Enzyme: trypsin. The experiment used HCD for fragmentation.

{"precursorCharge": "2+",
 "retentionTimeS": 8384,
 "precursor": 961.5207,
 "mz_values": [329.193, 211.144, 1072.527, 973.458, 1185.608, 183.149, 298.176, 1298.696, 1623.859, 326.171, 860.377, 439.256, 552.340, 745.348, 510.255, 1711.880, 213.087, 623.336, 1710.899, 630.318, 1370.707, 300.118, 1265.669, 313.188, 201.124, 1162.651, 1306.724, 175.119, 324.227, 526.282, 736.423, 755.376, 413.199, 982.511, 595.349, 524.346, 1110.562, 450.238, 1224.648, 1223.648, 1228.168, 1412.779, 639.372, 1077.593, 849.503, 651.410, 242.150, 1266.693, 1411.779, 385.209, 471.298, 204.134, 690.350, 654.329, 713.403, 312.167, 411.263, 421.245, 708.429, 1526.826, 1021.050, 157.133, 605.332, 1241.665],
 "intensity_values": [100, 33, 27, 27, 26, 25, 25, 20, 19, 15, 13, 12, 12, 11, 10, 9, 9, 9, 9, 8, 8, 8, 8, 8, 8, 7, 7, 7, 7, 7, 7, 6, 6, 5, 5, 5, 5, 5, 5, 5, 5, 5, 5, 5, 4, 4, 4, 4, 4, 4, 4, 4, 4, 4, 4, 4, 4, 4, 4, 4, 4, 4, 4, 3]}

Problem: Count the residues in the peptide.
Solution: 17 residues in total.

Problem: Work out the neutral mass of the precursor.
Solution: Neutral mass = 2 × (m/z − 1.00728) = 1921.027 Da.

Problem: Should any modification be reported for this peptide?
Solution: Yes, oxidation on M14.

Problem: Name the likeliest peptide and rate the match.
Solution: EVPLIFLQNITGFM[Oxidation]VGK (0.90)

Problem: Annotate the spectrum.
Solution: 201.124 = a2; 204.134 = y2; 298.176 = a3; 326.171 = b3; 411.263 = a4; 421.245 = b4-H2O; 439.256 = b4; 450.238 = y4; 524.346 = a5; 552.340 = b5; 654.329 = y6; 755.376 = y7; 982.511 = y9; 1110.562 = y10; 1223.648 = y11; 1224.648 = y11 13C; 1306.724 = y12-CH4SO; 1370.707 = y12
Probable second peptide in the scan: PLSPDILLVLDDVSDPGR (2+), giving 175.119 = y1; 211.144 = b2; 329.193 = y3; 510.255 = b5; 623.336 = b6; 630.318 = y6; 736.423 = b7; 745.348 = y7; 849.503 = b8; 860.377 = y8; 973.458 = y9; 1072.527 = y10; 1185.608 = y11; 1298.696 = y12; 1411.779 = y13; 1623.859 = y15; 1710.899 = y16